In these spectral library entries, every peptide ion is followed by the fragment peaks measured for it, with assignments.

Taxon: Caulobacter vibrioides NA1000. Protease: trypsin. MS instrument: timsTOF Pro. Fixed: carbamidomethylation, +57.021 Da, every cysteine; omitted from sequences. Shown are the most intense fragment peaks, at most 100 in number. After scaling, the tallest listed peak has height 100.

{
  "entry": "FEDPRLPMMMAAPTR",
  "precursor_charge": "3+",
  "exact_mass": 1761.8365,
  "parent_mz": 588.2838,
  "mass_to_charge": [214.091, 229.105, 245.097, 249.119, 250.123, 288.057, 301.119, 308.170, 312.167, 355.212, 357.193, 360.135, 367.247, 370.182, 373.219, 379.697, 389.191, 389.251, 392.146, 392.162, 399.174, 403.854, 428.222, 430.161, 431.186, 444.257, 445.222, 455.745, 457.098, 466.210, 468.771, 469.248, 480.241, 483.279, 493.741, 509.030, 511.248, 515.294, 517.274, 521.264, 522.241, 533.166, 536.253, 551.073, 554.749, 559.261, 563.605, 567.344, 569.239, 572.618, 574.260, 578.777, 582.945, 583.745, 589.975, 593.303, 595.331, 596.338, 600.677, 605.258, 612.350, 622.237, 624.780, 630.433, 638.331, 644.330, 645.303, 646.338, 667.753, 671.347, 686.805, 687.174, 698.380, 726.382, 727.591, 732.636, 736.336, 738.327, 742.386, 743.871, 750.879, 758.381, 767.333, 777.375, 778.373, 807.418, 808.392, 809.890, 899.415, 931.507, 958.479, 960.481, 986.476, 1012.498, 1073.484, 1117.508, 1119.508, 1242.556, 1371.702, 1549.584],
  "rel_int": [2, 4, 3, 4, 7, 3, 3, 5, 2, 2, 3, 3, 2, 3, 21, 3, 3, 2, 3, 3, 4, 2, 4, 3, 3, 21, 2, 4, 2, 4, 3, 3, 2, 2, 3, 3, 3, 36, 5, 7, 3, 3, 3, 4, 2, 5, 5, 2, 5, 3, 4, 3, 2, 4, 4, 2, 4, 5, 2, 2, 2, 3, 3, 4, 3, 3, 5, 37, 3, 2, 3, 3, 4, 9, 3, 2, 4, 3, 2, 7, 4, 8, 2, 5, 6, 4, 4, 5, 3, 3, 4, 2, 10, 2, 2, 3, 4, 3, 100, 3],
  "label": ["", "", "", "a2", "", "", "", "", "", "y3-H2O", "", "", "internal PRL", "", "y3", "b6^2", "y7^2", "", "b3", "", "", "", "b7^2", "", "", "y4", "", "", "", "", "", "", "", "", "b8^2", "", "", "y5", "", "", "", "", "", "", "", "b9^2", "", "", "", "", "", "", "", "", "", "", "", "", "", "", "", "", "b10^2", "", "", "", "b5", "y6", "", "", "", "", "", "internal PRLPMM", "", "", "", "", "", "y13^2", "", "b6", "", "y7", "", "", "y14^2", "", "", "", "a8", "", "b8", "", "", "b9", "", "", "y12", ""]
}
Confidence: 99%